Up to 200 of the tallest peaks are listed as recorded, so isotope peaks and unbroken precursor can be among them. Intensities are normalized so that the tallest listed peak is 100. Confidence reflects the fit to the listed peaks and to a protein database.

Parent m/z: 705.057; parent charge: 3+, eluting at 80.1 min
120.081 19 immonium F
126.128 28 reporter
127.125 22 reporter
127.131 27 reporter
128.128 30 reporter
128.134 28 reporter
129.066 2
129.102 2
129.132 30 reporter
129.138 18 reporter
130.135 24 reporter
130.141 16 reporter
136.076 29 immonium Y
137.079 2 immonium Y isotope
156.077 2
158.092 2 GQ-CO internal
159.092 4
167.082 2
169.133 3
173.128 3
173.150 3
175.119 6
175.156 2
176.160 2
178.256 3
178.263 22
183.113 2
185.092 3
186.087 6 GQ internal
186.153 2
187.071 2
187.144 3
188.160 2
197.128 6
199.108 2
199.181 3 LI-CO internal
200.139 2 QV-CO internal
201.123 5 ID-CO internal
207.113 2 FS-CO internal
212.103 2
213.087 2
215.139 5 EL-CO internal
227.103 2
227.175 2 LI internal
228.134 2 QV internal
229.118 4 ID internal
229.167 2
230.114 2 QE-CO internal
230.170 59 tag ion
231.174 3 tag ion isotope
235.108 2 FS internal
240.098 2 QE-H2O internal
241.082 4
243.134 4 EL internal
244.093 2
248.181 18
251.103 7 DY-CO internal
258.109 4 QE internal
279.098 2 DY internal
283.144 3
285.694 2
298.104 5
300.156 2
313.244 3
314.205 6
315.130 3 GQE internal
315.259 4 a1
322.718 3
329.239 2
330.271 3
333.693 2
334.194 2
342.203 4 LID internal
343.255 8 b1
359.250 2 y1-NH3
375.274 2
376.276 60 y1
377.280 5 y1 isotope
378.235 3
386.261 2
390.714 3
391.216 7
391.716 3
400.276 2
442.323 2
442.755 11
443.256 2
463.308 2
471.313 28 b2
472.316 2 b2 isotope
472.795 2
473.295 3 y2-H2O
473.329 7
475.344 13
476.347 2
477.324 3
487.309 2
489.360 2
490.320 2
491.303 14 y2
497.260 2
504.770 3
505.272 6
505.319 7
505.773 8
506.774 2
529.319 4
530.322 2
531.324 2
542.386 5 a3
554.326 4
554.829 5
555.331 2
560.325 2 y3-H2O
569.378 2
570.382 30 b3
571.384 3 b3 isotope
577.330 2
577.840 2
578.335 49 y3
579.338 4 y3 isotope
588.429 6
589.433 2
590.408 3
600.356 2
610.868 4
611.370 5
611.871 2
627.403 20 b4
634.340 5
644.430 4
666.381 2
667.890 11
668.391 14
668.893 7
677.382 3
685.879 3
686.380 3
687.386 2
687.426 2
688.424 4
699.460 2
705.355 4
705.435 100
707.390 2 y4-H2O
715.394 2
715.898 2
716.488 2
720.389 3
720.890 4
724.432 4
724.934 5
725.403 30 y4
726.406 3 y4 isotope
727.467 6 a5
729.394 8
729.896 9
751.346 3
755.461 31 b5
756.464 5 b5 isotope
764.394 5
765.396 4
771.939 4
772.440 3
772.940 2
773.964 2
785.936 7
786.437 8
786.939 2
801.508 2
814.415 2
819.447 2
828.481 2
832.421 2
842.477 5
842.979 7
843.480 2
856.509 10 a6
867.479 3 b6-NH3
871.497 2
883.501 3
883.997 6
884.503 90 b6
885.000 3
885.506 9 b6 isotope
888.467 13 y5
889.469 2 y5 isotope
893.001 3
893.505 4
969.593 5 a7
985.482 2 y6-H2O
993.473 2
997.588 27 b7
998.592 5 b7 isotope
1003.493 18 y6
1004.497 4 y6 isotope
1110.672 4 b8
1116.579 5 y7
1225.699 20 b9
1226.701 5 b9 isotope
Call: [TMT6plex]-LQVGQELIDYFSDK[TMT6plex]
Est. probability: 99%
Lower-ranked matches: none
PTMs: a TMT 6/10/11-plex tag on the N-terminus and a TMT 6/10/11-plex tag on K14 | Formula: C91[13C]8H155N19[15N]2O29 | Theoretical neutral mass: 2112.1509 Da | Intensity explained: 62% | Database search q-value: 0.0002 | Measured neutral mass: 2112.149 Da | Order not shown by the fragments: none

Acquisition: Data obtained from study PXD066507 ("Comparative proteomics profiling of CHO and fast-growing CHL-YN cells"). Organism(s): Cricetulus griseus. The sample: tmt channels: CHO-K1-IgG cells, CHL-YN-IgG cells, lung tissue (triplicates); fraction: 12. The peptides come from proteins digested with trypsin. Spectra were recorded on Orbitrap Fusion Lumos using HCD fragmentation.